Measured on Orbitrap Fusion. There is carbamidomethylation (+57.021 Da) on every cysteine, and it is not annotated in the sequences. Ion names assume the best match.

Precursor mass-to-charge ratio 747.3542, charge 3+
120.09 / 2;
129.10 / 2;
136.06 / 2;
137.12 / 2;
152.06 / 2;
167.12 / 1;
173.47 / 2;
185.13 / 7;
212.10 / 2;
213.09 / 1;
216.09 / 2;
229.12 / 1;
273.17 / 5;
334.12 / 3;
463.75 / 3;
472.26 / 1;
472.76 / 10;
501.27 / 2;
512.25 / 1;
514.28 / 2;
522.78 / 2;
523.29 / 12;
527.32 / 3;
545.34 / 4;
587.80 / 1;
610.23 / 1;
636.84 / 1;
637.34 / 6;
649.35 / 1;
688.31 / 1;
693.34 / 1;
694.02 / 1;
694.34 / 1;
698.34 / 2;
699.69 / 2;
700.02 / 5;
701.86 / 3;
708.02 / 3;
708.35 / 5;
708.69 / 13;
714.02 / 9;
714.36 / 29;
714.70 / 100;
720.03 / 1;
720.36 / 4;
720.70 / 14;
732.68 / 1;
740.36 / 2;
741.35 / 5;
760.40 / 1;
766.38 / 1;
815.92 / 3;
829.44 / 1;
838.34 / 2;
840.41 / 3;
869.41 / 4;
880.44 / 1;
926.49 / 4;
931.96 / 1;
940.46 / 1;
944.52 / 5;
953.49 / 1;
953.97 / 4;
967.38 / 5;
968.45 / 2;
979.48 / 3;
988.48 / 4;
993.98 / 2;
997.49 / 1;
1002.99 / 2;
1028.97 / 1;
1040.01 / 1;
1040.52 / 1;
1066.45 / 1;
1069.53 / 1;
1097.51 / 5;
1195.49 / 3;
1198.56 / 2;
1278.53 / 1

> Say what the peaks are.
714.70 parent-H3PO4(3+); 523.29 y9(2+); 472.76 y8(2+); 185.13 y1; 637.34 y11(2+); 1097.51 b9-H3PO4; 944.52 y8; 741.35 parent-H2O(3+); 273.17 y4(2+); 967.38 b7; 869.41 b7-H3PO4; 953.97 y16(2+); 988.48 y17-H3PO4(2+); 545.34 y4; 815.92 y14(2+); 701.86 y12(2+); 334.12 b2; 979.48 b17-H3PO4(2+); 1195.49 b9; 740.36 b6-H3PO4; 1198.56 b10-H3PO4; 838.34 b6; 212.10 int. PN; 514.28 y9-H2O(2+); 1066.45 b8; 167.12 y1-H2O; 1278.53 b10-H2O; 610.23 b4; 766.38 y13(2+); 880.44 y15(2+); 229.12 int. EV; 693.34 y12-NH3(2+); 587.80 y10(2+); 512.25 b4-H3PO4

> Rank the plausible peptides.
R[Label:13C(6)15N(4)]S[Phospho]FEVEEVETPNSTPPR[Label:13C(6)15N(4)]R[Label:13C(6)15N(4)]
Chance of being right: 99%

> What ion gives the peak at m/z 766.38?
Peak m/z 766.38 -> y13(2+): the last 13 residues (EEVETPNSTPPRR), charge 2+.